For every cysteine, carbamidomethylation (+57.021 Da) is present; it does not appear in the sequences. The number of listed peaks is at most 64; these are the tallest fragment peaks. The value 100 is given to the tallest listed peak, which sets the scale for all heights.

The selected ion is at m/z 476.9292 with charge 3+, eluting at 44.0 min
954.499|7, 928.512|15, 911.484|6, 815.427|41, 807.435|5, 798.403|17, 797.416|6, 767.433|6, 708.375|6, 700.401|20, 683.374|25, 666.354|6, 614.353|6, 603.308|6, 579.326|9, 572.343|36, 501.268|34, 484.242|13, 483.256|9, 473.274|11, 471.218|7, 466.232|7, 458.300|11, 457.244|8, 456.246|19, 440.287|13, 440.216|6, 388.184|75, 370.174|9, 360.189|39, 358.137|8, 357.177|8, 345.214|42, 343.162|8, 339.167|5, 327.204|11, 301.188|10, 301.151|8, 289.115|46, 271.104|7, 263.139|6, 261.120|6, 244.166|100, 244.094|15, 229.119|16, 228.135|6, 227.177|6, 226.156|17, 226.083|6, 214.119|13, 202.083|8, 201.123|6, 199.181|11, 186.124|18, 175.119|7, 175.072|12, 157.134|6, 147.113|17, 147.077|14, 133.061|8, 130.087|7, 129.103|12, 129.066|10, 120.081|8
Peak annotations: 129.103: y1-H2O, 130.087: y1-NH3, 147.077: a2, 147.113: y1, 175.072: b2, 186.124: internal NV-CO, 199.181: internal LL-CO, 201.123: internal LD-CO, 202.083: internal SN, 214.119: internal NV, 226.156: y2-H2O, 227.177: internal LL, 228.135: internal NL, 229.119: internal LD, 244.094: internal DQ, 244.166: y2, 261.120: a3, 271.104: b3-H2O, 289.115: b3, 301.151: internal SNV, 327.204: y3-H2O, 345.214: y3, 357.177: internal LDQ, 358.137: internal DQN, 360.189: a4, 370.174: b4-H2O, 388.184: b4, 440.287: y4-H2O, 456.246: y8-NH3++, 457.244: internal QNLT, 458.300: y4, 471.218: internal LDQN, 473.274: a5, 483.256: b5-H2O, 484.242: b5-NH3, 501.268: b5, 572.343: y5, 614.353: b6, 683.374: y6-NH3, 700.401: y6, 797.416: y7-H2O, 798.403: y7-NH3, 815.427: y7, 911.484: y8-NH3, 928.512: y8
Proposed peptide: SSNVLLDQNLTPK (confident, 99%)
Mods: none
Monoisotopic mass: 1427.7620 Da
Explained intensity: 86%
Backbone bonds with an ion: 11 of 12
Source protein: Interleukin-1 receptor-associated kinase-like 2 (IRAK2, O43187)
Location: 338-350
Taxon: Homo sapiens
Precursor neutral mass: 1427.766 Da
Residues whose order the peaks leave open: none

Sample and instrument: The sample is from Homo sapiens. The proteins were cleaved with trypsin. Fragmentation was carried out by HCD.